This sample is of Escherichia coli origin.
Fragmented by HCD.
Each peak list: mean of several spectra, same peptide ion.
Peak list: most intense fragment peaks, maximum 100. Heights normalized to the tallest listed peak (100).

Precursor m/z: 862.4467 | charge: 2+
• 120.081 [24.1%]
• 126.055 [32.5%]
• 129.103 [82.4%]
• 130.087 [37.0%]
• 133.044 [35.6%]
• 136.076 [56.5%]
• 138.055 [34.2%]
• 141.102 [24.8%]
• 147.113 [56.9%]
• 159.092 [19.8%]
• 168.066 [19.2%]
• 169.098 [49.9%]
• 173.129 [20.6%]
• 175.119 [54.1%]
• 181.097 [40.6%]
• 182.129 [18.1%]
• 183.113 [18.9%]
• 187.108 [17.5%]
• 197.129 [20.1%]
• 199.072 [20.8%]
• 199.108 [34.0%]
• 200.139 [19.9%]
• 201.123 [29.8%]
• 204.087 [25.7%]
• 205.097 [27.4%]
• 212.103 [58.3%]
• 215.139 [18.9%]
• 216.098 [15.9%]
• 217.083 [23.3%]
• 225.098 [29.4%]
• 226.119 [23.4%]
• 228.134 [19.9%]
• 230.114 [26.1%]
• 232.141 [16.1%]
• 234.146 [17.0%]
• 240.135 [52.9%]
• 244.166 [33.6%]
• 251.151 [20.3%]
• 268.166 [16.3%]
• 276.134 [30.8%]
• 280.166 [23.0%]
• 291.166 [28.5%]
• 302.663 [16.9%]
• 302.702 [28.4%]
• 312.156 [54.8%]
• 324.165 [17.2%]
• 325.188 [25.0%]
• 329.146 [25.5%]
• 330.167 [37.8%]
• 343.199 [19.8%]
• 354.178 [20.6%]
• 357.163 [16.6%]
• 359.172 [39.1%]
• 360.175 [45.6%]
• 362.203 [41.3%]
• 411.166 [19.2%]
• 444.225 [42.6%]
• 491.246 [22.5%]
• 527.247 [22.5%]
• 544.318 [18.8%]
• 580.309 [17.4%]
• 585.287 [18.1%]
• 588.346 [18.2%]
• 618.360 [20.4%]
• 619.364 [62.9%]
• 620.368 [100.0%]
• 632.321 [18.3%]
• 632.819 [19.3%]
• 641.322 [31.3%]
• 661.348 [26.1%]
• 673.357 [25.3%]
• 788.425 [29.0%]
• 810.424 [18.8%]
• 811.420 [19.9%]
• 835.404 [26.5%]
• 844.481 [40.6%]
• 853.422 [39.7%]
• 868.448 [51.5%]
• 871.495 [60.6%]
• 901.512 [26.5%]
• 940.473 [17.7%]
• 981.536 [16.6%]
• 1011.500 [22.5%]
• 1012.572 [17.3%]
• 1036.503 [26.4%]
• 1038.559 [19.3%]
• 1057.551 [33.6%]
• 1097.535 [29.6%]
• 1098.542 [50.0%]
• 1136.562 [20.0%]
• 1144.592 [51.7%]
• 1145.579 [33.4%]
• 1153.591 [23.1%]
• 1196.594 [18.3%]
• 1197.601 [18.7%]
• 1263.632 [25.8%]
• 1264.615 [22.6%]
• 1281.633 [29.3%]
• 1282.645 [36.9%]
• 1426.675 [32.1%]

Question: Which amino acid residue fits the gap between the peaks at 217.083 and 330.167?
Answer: With a residue mass of 113.084, leucine or isoleucine (L/I) matches the gap of 113.084.

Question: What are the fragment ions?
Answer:
m/z 147.113: y(1) +K
m/z 234.146: y(2) +S
m/z 291.166: y(3) +G
m/z 362.203: y(4) +A
m/z 491.246: y(5) +E
m/z 661.348: y(7) +GL
m/z 871.495: y(9) +PL
m/z 1057.551: y(11) +GE
m/z 1144.592: y(12) +S
m/z 1281.633: y(13) +H
m/z 641.322: y(13) 2+
m/z 217.083: b(2) +ES
m/z 330.167: b(3) +L
m/z 580.309: b(5) +IH
m/z 129.103: y(1)-H2O
m/z 130.087: y(1)-NH3
m/z 1263.632: y(13)-H2O
m/z 1264.615: y(13)-NH3
m/z 632.321: y(13)-H2O 2+
m/z 632.819: y(13)-NH3 2+
m/z 199.072: b(2)-H2O
m/z 312.156: b(3)-H2O
m/z 835.404: b(8)-H2O
m/z 216.098: int(AGS)
m/z 268.166: int(PLG)
m/z 411.166: int(HSGE)
m/z 1145.579: y(12) 13C
m/z 1282.645: y(13) 13C

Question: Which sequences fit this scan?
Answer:
- ESLIHSGEPLGLEAGSK, 99%